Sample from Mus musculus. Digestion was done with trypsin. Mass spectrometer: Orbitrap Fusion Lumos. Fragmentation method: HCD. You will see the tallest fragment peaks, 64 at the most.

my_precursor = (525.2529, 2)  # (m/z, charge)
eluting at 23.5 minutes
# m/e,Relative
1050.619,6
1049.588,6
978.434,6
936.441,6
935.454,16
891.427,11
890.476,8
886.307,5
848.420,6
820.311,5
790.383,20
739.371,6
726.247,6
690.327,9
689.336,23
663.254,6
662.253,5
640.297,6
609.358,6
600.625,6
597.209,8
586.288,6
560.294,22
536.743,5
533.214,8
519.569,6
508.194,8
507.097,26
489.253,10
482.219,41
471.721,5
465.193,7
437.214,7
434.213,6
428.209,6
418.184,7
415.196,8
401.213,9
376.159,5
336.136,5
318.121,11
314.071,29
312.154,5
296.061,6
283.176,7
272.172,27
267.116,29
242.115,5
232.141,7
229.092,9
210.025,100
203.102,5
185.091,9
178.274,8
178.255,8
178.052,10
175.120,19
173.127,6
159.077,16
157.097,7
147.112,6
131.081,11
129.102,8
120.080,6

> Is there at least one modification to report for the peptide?
No reportable modification.

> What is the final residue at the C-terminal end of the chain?
Arginine [R].

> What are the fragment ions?
m/z 689.34: y6
m/z 560.29: y5
m/z 790.38: y7
m/z 175.12: y1
m/z 159.08: b2
m/z 131.08: a2
m/z 891.43: y8
m/z 489.25: y4
m/z 232.14: y2
m/z 437.21: y8-H2O++
m/z 242.12: b3-H2O

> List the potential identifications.
ASTTEAAWGR
Reliability: 99%